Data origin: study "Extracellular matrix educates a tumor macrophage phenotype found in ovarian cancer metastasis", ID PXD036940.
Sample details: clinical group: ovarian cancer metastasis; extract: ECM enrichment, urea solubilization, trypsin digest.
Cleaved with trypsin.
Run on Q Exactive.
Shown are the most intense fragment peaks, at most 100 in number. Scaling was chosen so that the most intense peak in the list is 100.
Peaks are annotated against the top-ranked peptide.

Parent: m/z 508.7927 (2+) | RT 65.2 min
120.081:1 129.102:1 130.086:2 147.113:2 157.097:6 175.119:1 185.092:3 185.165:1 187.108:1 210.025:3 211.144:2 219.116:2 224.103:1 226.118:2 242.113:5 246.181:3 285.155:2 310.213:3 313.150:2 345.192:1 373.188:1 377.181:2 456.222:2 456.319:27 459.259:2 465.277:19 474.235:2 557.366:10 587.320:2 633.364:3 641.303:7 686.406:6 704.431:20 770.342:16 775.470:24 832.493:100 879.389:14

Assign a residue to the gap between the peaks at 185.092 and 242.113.
Gap 57.021: glycine (G), residue mass 57.021.

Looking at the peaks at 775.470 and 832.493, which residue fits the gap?
Subtraction gives 57.023, which matches the residue mass of glycine (G) (57.021).

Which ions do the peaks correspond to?
147.113 = y1 +K, 246.181 = y2 +V, 456.319 = y4 +PL, 557.366 = y5 +T, 704.431 = y6 +F, 775.470 = y7 +A, 832.493 = y8 +G, 465.277 = y9 2+ +P, 185.092 = b2 +SP, 242.113 = b3 +G, 313.150 = b4 +A, 129.102 = y1-H2O, 130.086 = y1-NH3, 224.103 = b3-H2O, 157.097 = a2, 285.155 = a4, 211.144 = internal PL, 226.118 = internal PGA, 310.213 = internal PLV, 373.188 = internal PGAF, 377.181 = internal GAFT, 459.259 = internal FTPL, 474.235 = internal PGAFT, 120.081 = imm F

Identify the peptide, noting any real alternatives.
SPGAFTPLVK [near certain, 99%]

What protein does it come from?
Decorin (DCN, P07585), residues 121 to 130.